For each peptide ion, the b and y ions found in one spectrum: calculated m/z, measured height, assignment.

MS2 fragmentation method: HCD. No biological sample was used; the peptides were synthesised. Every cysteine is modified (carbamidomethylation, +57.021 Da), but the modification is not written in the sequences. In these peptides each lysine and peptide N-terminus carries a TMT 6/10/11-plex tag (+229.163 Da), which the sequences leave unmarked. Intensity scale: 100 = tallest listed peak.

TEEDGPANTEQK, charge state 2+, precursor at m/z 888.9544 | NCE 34
331.218	11	b1+
376.276	23	y1+
460.260	18	b2+
504.334	25	y2+
589.303	13	b3+
633.377	9	y3+
704.330	100	b4+
734.425	10	y4+
761.352	13	b5+
848.468	9	y5+
919.505	3	y6+
929.441	8	b7+
1016.557	11	y7+
1043.484	9	b8+
1073.579	66	y8+
1144.532	3	b9+
1188.606	7	y9+
1273.575	9	b10+
1317.648	6	y10+
1401.633	6	b11+
1446.691	4	y11+

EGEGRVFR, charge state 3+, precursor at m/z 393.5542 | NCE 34
175.119	61	y1+
211.132	1	y3++
289.182	2	y4++
317.693	100	y5++
322.187	44	y2+
359.213	23	b1+
379.703	43	b5++
382.214	2	y6++
410.725	35	y7++
416.234	46	b2+
421.256	52	y3+
429.238	6	b6++
545.277	40	b3+
602.298	11	b4+
820.442	4	y7+

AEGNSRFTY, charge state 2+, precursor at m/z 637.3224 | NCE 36
182.081	31	y1+
283.129	37	y2+
301.207	46	b1+
422.727	100	b6++
430.197	3	y3+
430.250	53	b2+
487.271	30	b3+
496.262	12	b7++
546.785	28	b8++
586.298	8	y4+
601.314	77	b4+
673.330	11	y5+
688.346	42	b5+
787.373	4	y6+
844.395	57	y7+
973.437	34	y8+

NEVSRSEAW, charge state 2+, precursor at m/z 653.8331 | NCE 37
205.097	74	y1+
276.134	38	y2+
344.213	36	b1+
408.232	44	b5++
451.748	13	b6++
473.256	92	b2+
516.270	85	b7++
551.788	41	b8++
572.324	100	b3+
648.310	20	y5+
659.356	44	b4+
735.342	27	y6+
834.410	60	y7+
963.453	100	y8+
1031.532	8	b7+

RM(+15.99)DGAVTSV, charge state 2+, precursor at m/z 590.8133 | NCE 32
118.086	12	y1+
205.118	97	y2+
306.166	50	y3+
388.700	36	b5++
438.234	100	b6++
488.758	82	b7++
532.274	95	b8++
533.293	18	y6+
648.320	35	y7+
875.461	35	b6+

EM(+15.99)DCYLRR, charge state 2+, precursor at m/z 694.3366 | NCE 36
175.119	100	y1+
331.220	14	y2+
359.213	14	b1+
384.203	4	y5++
444.304	2	y3+
515.234	2	y7++
607.281	5	b7++
621.275	13	b3+
767.398	19	y5+
781.306	1	b4+
882.425	3	y6+
944.369	3	b5+
1029.460	2	y7+
1057.453	3	b6+
1213.554	8	b7+

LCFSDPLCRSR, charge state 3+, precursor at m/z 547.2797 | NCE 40
175.119	11	y1+
262.151	5	y2+
289.645	2	y4++
343.254	14	b1+
346.187	3	y5++
394.713	100	y6++
503.285	19	b2+
578.283	4	y4+
650.353	7	b3+
691.367	3	y5+
737.385	5	b4+
788.420	3	y6+
852.412	34	b5+

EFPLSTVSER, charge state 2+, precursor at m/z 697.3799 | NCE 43
175.119	75	y1+
304.162	7	y2+
359.213	100	b1+
391.194	11	y3+
490.262	7	y4+
506.281	74	b2+
591.310	6	y5+
603.334	10	b3+
678.342	12	y6+
716.418	19	b4+
791.426	8	y7+
803.450	17	b5+
888.479	35	y8+
904.498	12	b6+
1003.566	2	b7+
1035.547	24	y9+
1090.598	2	b8+
1219.641	7	b9+

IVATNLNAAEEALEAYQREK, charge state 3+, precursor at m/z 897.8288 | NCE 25
343.254	55	b1+
376.276	41	y1+
442.323	34	b2+
505.318	9	y2+
512.293	45	y6++
513.360	14	b3+
668.875	14	y9++
728.450	12	b5+
733.396	18	y10++
833.436	9	y12++
841.534	16	b6+
925.976	16	y14++
952.541	14	y5+
955.577	9	b7+
982.518	12	y15++
1023.578	11	y6+
1039.539	20	y16++
1090.063	29	y17++
1094.084	16	b18++
1125.582	45	y18++
1152.621	16	y7+
1158.605	30	b19++
1175.116	100	y19++
1226.694	9	b10+

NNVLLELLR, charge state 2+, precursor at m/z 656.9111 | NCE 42
175.119	100	y1+
288.203	10	y2+
344.213	27	b1+
401.287	37	y3+
458.256	52	b2+
530.330	13	y4+
557.324	72	b3+
643.414	12	y5+
670.409	81	b4+
756.498	17	y6+
783.493	40	b5+
855.566	9	y7+
912.535	60	b6+
969.609	11	y8+
1025.619	11	b7+

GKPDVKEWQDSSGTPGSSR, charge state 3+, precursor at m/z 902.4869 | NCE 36
175.119	39	y1+
262.151	3	y2+
287.192	6	b1+
428.768	32	b4++
503.257	39	y5+
644.450	39	b2+
656.931	16	b6++
661.326	6	y7+
721.453	35	b7++
748.358	16	y8+
814.492	16	b8++
835.390	100	y9+
856.529	65	b4+
875.932	10	y14++
878.522	10	b9++
925.466	45	y15++
936.035	61	b10++
950.417	19	y10+
979.551	10	b11++
1031.506	16	y17++
1051.578	6	b13++
1078.476	16	y11+
1102.102	13	b14++
1210.135	26	y18++
1264.555	23	y12+
1266.171	23	b18++

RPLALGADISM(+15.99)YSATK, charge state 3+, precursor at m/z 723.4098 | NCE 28
376.276	29	y1+
477.323	41	y2+
512.311	100	b8++
548.361	35	y3+
568.853	24	b9++
612.369	35	b10++
635.393	65	y4+
685.887	47	b11++
767.418	35	b12++
798.456	29	y5+
810.935	18	b13++
846.453	6	b14++
1023.615	6	b8+
1032.523	6	y7+
1145.607	6	y8+

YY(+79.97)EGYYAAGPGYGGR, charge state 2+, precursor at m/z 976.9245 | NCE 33
175.119	28	y1+
232.140	12	y2+
289.162	34	y3+
393.234	74	b1+
452.225	14	y4+
509.247	8	y5+
606.299	68	y6+
636.263	35	b2+
663.321	100	y7+
734.358	67	y8+
765.306	55	b3+
805.395	58	y9+
822.327	29	b4+
985.391	60	b5+
1131.522	20	y11+
1148.454	53	b6+
1188.543	60	y12+
1219.491	57	b7+
1290.528	49	b8+
1317.586	20	y13+
1347.550	36	b9+
1501.624	6	b11+
1560.615	21	y14+
1778.730	10	b14+

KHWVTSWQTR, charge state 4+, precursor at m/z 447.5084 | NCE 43
175.119	30	y1+
242.167	1	b2+++
276.167	10	y2+
294.218	20	b1++
304.194	6	b3+++
337.216	1	b4+++
362.747	100	b2++
404.225	18	y3+
455.787	21	b3++
505.321	7	b4++
555.845	1	b5++
587.428	9	b1+
590.305	9	y4+
677.337	11	y5+
724.487	3	b2+
778.384	10	y6+